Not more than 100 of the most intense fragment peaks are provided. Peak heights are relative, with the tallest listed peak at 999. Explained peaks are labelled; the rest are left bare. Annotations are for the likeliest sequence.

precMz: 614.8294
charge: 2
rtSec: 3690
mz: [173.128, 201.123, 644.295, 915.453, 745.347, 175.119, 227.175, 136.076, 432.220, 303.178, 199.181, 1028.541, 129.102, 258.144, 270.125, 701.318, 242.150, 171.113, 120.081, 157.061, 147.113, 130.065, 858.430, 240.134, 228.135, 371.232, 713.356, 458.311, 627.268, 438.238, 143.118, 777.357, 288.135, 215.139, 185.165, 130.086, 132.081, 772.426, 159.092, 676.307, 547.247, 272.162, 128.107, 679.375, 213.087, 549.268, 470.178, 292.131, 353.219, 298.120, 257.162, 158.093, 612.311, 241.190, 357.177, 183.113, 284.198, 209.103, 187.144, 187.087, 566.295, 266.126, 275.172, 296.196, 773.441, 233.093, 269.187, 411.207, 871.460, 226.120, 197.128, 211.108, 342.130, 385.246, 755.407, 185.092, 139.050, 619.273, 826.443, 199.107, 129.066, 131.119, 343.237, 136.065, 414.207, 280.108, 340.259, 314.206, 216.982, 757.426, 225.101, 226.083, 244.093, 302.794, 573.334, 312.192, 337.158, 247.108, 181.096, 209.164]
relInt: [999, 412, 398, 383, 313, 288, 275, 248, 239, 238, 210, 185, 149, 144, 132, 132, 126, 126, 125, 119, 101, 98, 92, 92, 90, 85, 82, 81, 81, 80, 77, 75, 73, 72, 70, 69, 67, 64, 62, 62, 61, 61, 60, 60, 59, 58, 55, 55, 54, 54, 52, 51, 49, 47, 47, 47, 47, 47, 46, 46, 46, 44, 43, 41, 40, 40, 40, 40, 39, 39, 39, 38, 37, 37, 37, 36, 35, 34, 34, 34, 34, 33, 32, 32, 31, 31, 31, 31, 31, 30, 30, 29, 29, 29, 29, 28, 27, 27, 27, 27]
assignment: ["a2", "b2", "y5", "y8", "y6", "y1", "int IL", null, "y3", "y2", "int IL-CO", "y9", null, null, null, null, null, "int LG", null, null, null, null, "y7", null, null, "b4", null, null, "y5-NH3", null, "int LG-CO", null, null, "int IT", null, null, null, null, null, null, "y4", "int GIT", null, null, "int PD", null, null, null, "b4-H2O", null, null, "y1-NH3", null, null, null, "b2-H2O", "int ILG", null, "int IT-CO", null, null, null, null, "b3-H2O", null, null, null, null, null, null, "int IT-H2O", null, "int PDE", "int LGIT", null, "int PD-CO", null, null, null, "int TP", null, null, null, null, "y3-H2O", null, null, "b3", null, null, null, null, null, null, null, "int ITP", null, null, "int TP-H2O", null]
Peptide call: SILGITPDEQR
How sure: 0.99
Modified residues: none | Theoretical neutral mass: 1227.6459 Da | Precursor error: -1.4 ppm | Share of listed intensity explained: 57% | Backbone bonds with an ion: 9 of 10 | Precursor neutral mass: 1227.644 Da | Order not shown by the fragments: S1-I2

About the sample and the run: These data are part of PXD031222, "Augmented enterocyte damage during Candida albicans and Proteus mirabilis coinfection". Species listed for the study: Candida albicans and Proteus mirabilis HI4320. Sample conditions: strain: HI4320; medium: KBM cell culture medium; treatment: none (unconditioned medium); time: 5 h. Digested with trypsin. Data were collected on Q Exactive HF.